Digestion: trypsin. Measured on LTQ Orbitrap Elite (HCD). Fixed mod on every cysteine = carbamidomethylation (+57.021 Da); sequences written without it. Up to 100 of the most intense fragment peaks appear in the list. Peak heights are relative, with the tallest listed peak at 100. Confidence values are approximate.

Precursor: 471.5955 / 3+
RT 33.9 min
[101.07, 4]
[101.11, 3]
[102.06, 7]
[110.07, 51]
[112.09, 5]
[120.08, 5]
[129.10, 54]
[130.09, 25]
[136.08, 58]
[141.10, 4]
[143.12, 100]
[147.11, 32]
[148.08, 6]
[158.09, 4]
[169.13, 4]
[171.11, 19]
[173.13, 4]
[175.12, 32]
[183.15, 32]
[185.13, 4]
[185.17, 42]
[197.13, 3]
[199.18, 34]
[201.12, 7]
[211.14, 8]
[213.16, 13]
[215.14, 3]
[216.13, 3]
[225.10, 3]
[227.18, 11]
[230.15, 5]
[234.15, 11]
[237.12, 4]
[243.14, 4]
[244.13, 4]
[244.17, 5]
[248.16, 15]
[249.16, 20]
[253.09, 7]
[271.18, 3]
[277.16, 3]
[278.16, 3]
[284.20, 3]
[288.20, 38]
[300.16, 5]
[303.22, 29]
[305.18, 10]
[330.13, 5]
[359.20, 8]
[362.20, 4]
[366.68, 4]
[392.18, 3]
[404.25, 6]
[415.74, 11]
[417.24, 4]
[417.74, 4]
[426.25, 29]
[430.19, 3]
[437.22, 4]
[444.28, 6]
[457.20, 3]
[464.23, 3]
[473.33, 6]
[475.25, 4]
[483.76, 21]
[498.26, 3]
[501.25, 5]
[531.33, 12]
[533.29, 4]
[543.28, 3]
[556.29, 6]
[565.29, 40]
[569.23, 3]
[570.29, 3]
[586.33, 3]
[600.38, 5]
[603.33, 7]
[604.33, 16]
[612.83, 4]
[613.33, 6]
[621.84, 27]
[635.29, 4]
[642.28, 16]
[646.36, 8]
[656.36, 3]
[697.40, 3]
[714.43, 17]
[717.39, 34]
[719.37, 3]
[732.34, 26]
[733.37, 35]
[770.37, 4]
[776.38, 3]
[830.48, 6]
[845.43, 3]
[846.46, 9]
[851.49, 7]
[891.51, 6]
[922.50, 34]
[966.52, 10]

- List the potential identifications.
  GLLYDHNRPVTK (99%)

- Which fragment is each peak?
  143.12 = a2, 136.08 = imm Y, 129.10 = y1-H2O, 110.07 = imm H, 565.29 = y9++, 147.11 = y1, 426.25 = y7++, 621.84 = y10++, 130.09 = y1-NH3, 483.76 = y8++, 171.11 = b2, 714.43 = y6, 248.16 = y2, 966.52 = y8, 851.49 = y7, 444.28 = y4, 556.29 = y9-H2O++, 613.33 = y10-NH3++, 600.38 = y5, 112.09 = imm R-NH3, 230.15 = y2-H2O, 612.83 = y10-H2O++, 475.25 = y8-NH3++, 417.74 = y7-NH3++, 417.24 = y7-H2O++, 392.18 = internal LYD, 101.11 = imm K, 697.40 = y6-NH3, 284.20 = b3